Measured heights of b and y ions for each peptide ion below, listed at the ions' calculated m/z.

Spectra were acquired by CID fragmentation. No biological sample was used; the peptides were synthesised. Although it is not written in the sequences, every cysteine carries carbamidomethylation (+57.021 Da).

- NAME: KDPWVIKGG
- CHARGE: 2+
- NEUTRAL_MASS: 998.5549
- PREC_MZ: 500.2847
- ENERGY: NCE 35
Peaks
756.440/100 y7
739.414/30 b6
244.129/27 b2
378.724/21 y7++
871.467/21 y8
626.330/11 b5
261.156/10 y3
374.240/10 y4
462.769/9 b8++
473.308/7 y5
867.509/6 b7
436.237/4 y8++
659.388/4 y6
527.261/3 b4
341.182/2 b3
$$$$

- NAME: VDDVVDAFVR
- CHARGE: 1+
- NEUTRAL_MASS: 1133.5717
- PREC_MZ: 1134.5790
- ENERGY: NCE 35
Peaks
920.484/100 y8
805.457/67 y7
1035.510/38 y9
492.293/31 y4
706.388/6 y6
861.399/3 b8
$$$$

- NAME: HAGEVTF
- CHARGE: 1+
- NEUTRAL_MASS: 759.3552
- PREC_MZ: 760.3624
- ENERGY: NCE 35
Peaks
494.236/100 b5
595.283/55 b6
395.167/37 b4
623.304/7 y6
267.134/5 y2
552.266/5 y5
266.125/2 b3
366.202/2 y3
$$$$

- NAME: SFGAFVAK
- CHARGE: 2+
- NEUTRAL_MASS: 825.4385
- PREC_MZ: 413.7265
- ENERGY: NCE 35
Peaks
592.345/100 y6
235.108/31 b2
370.211/4 y7++
464.287/4 y4
363.166/3 b4
535.324/3 y5
218.150/2 y2
292.129/2 b3
317.218/1 y3
$$$$

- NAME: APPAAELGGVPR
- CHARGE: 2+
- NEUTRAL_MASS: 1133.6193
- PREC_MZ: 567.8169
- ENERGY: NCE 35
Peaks
966.537/100 y10
483.772/69 y10++
532.298/64 y11++
863.462/38 b10
485.283/35 y5
272.172/33 y2
650.351/24 b7
727.410/19 y7
798.447/16 y8
428.262/15 y4
598.367/14 y6
707.372/14 b8
408.224/13 b5
537.267/10 b6
337.187/8 b4
869.484/7 y9
169.097/6 b2
764.394/6 b9
266.150/5 b3
371.240/5 y3
175.119/2 y1
$$$$

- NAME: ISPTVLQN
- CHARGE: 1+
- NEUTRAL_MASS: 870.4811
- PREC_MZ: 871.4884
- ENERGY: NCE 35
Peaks
671.372/100 y6
739.435/59 b7
611.376/32 b6
498.292/16 b5
758.404/8 y7
374.203/5 y3
473.272/5 y4
298.176/2 b3
$$$$

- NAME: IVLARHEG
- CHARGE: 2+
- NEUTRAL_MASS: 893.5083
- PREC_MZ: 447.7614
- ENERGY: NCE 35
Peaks
682.363/100 y6
342.141/58 y3
410.245/55 b7++
569.279/25 y5
213.160/23 b2
391.219/22 y7++
690.441/12 b6
249.625/8 y4++
781.432/7 y7
277.195/6 b5++
326.244/6 b3
498.242/6 y4
553.382/6 b5
345.724/5 b6++
397.281/3 b4
205.082/2 y2
$$$$